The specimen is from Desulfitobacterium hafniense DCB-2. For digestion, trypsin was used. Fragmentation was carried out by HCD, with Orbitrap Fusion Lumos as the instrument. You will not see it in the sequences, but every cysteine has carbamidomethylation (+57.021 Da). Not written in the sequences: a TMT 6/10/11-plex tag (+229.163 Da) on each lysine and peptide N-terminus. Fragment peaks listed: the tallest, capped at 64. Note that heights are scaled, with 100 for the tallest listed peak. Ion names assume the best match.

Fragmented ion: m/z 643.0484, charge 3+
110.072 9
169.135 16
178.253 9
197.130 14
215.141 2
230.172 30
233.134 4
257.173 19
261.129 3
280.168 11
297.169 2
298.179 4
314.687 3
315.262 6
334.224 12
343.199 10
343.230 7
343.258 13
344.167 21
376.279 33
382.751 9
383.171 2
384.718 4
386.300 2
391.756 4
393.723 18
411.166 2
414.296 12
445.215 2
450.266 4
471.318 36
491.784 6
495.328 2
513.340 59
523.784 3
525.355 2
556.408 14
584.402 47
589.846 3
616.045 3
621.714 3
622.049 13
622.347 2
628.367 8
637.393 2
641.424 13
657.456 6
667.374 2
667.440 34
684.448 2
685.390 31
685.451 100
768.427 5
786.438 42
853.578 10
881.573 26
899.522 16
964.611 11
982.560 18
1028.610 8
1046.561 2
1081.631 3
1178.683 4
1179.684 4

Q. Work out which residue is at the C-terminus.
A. K (lysine).

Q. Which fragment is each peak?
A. Imm-H at 110.07, int(PV-CO) at 169.14, int(PV) at 197.13, int(IT) at 215.14, tag ion at 230.17, int(M[+15.9949]I-CO) at 233.13, y2²⁺ at 257.17, int(M[+15.9949]I) at 261.13, int(TPV-H2O) at 280.17, int(TPV) at 298.18, y3²⁺ at 314.69, a1 at 315.26, y4²⁺ at 343.20, b1 at 343.26, int(PVM[+15.9949]) at 344.17, y1 at 376.28, y5-H2O²⁺ at 384.72, a2 at 386.30, y5²⁺ at 393.72, int(TGDH) at 411.17, b2 at 414.30, int(TPVM[+15.9949]) at 445.22, y6²⁺ at 450.27, b3 at 471.32, y7-CH4SO²⁺ at 491.78, y2-H2O at 495.33, y2 at 513.34, y7²⁺ at 523.78, a4 at 556.41, b4 at 584.40, precursor-CH4SO³⁺ at 621.71, y3 at 628.37, a5 at 657.46, y4-H2O at 667.37, b5-H2O at 667.44, y4 at 685.39, b5 at 685.45, y5-H2O at 768.43, y5 at 786.44, a7 at 853.58, b7 at 881.57, y6 at 899.52, b8-CH4SO at 964.61, y7-CH4SO at 982.56, b8 at 1028.61, y7 at 1046.56, y8-CH4SO at 1081.63, y9-CH4SO at 1178.68, y9-CH4SO M+1 at 1179.68

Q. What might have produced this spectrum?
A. LAGITPVM[+15.9949]ITGDHK
Assignment confidence: near certain